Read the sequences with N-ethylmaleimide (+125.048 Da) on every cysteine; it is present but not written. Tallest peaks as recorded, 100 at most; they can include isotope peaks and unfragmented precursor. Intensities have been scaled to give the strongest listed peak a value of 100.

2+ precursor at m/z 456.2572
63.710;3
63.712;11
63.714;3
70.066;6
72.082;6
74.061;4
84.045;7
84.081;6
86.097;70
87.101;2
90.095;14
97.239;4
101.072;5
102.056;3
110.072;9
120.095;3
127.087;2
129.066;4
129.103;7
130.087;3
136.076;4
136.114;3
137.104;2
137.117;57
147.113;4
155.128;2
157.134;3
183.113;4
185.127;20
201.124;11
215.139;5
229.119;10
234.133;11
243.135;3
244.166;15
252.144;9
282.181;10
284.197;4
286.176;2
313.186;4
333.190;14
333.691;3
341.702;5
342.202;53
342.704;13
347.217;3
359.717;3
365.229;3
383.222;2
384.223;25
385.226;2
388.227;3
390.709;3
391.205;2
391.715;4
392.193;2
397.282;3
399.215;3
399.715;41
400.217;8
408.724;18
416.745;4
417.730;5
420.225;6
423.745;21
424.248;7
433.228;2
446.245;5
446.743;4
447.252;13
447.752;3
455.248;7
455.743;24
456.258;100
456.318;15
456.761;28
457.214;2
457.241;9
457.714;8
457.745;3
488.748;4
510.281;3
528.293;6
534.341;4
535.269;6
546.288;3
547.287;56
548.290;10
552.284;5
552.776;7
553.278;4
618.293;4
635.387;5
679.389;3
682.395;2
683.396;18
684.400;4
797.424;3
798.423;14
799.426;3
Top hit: LDK[+8.0142]YAQR[+10.0083], 99%
Modified residues: a heavy SILAC label on K3 and a heavy SILAC label on R7; Calculated monoisotopic mass: 910.4991 Da; Bond coverage: 6 of 6
Fragment annotation: {"185.127": "y1", "313.186": "y2", "384.223": "y3", "547.287": "y4", "683.396": "y5", "342.202": "y5 2+", "798.423": "y6", "399.715": "y6 2+", "229.119": "b2", "365.229": "b3", "528.293": "b4", "390.709": "y6-H2O 2+", "391.205": "y6-NH3 2+", "347.217": "b3-H2O", "510.281": "b4-H2O", "201.124": "a2", "447.252": "precursor-H2O 2+", "456.258": "precursor 2+", "252.144": "internal DK[+8.0142]", "84.045": "immonium Q-NH3", "86.097": "immonium L/I", "101.072": "immonium Q", "136.076": "immonium Y", "87.101": "immonium L/I iso1", "342.704": "y5 2+ iso1", "385.226": "y3 iso1", "400.217": "y6 2+ iso1", "447.752": "precursor-H2O 2+ iso1", "456.761": "precursor 2+ iso1", "548.290": "y4 iso1", "684.400": "y5 iso1", "799.426": "y6 iso1"}

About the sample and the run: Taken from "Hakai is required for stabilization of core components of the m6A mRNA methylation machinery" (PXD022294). Sampled organism(s): Drosophila melanogaster. Conditions of this sample: strain: S2R+; material: cells; silac mix: Hakai knockdown (heavy) vs lacZ control knockdown (light), forward. Protein cleavage by trypsin. MS instrument: Q Exactive Plus | fragmentation: HCD.